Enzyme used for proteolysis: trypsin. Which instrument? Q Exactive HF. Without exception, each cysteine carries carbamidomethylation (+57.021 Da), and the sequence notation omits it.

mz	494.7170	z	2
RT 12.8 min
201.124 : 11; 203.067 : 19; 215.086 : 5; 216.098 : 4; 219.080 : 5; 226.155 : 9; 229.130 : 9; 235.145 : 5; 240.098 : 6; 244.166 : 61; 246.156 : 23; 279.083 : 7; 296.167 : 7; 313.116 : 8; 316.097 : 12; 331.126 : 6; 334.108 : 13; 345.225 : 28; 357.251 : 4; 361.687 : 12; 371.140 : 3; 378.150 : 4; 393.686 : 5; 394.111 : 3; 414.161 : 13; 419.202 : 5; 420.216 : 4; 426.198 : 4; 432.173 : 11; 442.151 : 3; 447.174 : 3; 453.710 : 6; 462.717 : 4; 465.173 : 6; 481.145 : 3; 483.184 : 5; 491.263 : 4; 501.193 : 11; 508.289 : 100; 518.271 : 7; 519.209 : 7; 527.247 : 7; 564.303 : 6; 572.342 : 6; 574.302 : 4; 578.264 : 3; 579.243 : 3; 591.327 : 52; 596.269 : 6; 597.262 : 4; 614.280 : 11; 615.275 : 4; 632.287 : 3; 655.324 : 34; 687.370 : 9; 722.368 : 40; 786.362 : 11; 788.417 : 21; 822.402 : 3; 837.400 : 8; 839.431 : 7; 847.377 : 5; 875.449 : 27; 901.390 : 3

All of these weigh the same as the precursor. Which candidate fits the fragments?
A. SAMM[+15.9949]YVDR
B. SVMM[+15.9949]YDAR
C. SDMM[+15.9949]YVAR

Option C. Matched b and y ions stand at 1 for A, 2 for B and 10 for C.

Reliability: 99%
Labelled peaks: 203.067: b2; 229.130: y2-NH3; 246.156: y2; 316.097: b3-H2O; 334.108: b3; 345.225: y3; 361.687: y6-CH4SO^2+; 393.686: y6^2+; 394.111: int(DMM[+15.9949]); 442.151: int(MM[+15.9949]Y); 462.717: prec-CH4SO^2+; 481.145: b4; 491.263: y4-NH3; 508.289: y4; 591.327: y5-CH4SO; 655.324: y5; 722.368: y6-CH4SO; 786.362: y6; 901.390: y7